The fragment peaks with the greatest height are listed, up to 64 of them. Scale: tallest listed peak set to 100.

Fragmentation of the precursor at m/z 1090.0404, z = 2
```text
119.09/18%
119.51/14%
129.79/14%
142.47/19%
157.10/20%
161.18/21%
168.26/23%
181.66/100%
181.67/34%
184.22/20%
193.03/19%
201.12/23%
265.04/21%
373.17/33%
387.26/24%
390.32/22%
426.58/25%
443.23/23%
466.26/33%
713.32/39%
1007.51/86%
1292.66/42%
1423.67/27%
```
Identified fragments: 1007.51 is y10, 1292.66 is y13, 466.26 is y4, 373.17 is b4, 1423.67 is y14, 201.12 is y2-NH3
Top candidate: SAVDIAQAMDAVGGELNAFTAK
Est. probability: 60%

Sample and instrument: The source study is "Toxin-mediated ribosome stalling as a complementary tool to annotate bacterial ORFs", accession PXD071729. Source organism: Mycobacterium tuberculosis H37Rv. Proteins were cut into peptides with trypsin. Data acquired on Orbitrap Eclipse.